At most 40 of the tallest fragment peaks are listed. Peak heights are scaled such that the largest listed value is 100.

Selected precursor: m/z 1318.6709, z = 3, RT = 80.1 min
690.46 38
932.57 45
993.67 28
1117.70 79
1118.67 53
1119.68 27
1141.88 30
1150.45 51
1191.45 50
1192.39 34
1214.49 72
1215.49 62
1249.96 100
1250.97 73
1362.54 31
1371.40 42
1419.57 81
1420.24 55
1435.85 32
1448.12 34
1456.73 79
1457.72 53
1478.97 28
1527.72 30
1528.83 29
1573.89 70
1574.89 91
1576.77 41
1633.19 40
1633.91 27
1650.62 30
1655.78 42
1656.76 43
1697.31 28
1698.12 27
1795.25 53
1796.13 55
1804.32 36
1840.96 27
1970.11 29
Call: GQVGALESQQSELEAQNAQLEAVSQQLGQEIQTLSNK, probability 0.90
Mods: none; Explained intensity: 68%; Bond coverage: 16 of 36; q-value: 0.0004; Measured neutral mass: 3952.991 Da; Order not shown by the fragments: G1-E7, S8-Q10, S11-E14, N17-A18, L20-A22, S24-Q26, E30-I31, T33-L34, S35-K37
Ion assignments:
mz,ion
690.46,y6
932.57,y8
993.67,y18++
1117.70,y10
1118.67,y10 M+1
1141.88,b22++
1150.45,y21++
1191.45,b23++
1214.49,y22++ or b12
1249.96,y23++
1362.54,b26++
1419.57,b27++
1448.12,b28++
1456.73,b14
1457.72,b14 M+1
1478.97,y27++
1527.72,b15
1528.83,b15 M+1
1573.89,y14
1633.19,b31++
1650.62,y30++
1655.78,b16
1656.76,b16 M+1
1697.31,b32++
1795.25,b34-H2O++
1804.32,b34++
1840.96,b18

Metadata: Species in the dataset: Streptococcus agalactiae FSL S3-026 and Streptococcus dysgalactiae subsp. equisimilis SK1249. The protein sample was treated with trypsin for digestion. MS2 resolution: low (0.5 m/z tolerance).